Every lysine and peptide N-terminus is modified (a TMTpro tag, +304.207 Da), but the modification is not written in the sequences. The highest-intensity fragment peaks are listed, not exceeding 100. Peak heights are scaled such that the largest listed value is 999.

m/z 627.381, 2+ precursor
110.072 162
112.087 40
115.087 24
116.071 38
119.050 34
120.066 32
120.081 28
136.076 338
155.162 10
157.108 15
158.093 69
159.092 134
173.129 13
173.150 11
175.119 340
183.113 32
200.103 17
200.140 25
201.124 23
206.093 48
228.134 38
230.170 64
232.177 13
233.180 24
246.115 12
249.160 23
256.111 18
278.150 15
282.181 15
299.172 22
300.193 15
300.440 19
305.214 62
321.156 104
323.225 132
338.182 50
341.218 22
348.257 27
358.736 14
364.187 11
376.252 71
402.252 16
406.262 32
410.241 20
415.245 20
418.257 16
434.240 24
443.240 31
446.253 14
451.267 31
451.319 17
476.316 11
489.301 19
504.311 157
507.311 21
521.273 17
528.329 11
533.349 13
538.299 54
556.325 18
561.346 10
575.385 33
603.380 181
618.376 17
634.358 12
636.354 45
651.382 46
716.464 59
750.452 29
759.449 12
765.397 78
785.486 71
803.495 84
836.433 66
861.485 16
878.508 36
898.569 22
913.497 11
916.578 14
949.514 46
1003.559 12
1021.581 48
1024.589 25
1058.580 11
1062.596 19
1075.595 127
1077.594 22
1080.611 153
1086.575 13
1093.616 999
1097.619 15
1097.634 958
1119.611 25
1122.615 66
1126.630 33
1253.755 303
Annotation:
175.119	y1 +R
338.182	y2 +Y
451.267	y3 +L
538.299	y4 +S
651.382	y5 +L
750.452	y6 +V
878.508	y7 +Q
376.252	b1 +A
504.311	b2 +Q
603.380	b3 +V
716.464	b4 +L
803.495	b5 +S
916.578	b6 +L
157.108	y1-H2O
158.093	y1-NH3
321.156	y2-NH3
434.240	y3-NH3
521.273	y4-NH3
634.358	y5-NH3
861.485	y7-NH3
785.486	b5-H2O
898.569	b6-H2O
348.257	a1
476.316	a2
575.385	a3
618.376	precursor-H2O++
1253.755	precursor
282.181	VLS-H2O internal
300.193	VLS internal
341.218	QVL internal
364.187	SLY internal
112.087	imm R-NH3
136.076	imm Y
305.214	intact tag
Suggested sequence: AQVLSLYR (confidence 99%)
Mods: only the fixed ones; Chemical formula: C51[13C]7H97N13[15N]2O15; Theoretical neutral mass: 1252.7464 Da; Cleavages seen: 7 of 7; From protein: LYR motif-containing protein 4 (LYRM4, Q9HD34); Position in protein: 7-14; Taxon: Homo sapiens; Measured neutral mass: 1252.747 Da; Order taken from the database: none

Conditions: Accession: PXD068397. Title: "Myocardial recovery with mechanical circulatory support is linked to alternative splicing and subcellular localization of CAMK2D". The sample was obtained from Homo sapiens. Digestion was done with trypsin. The measurements were made on Q Exactive HF-X. Peaks come from MaxQuant's processed lists, in which most multiply charged fragments are given as 1+.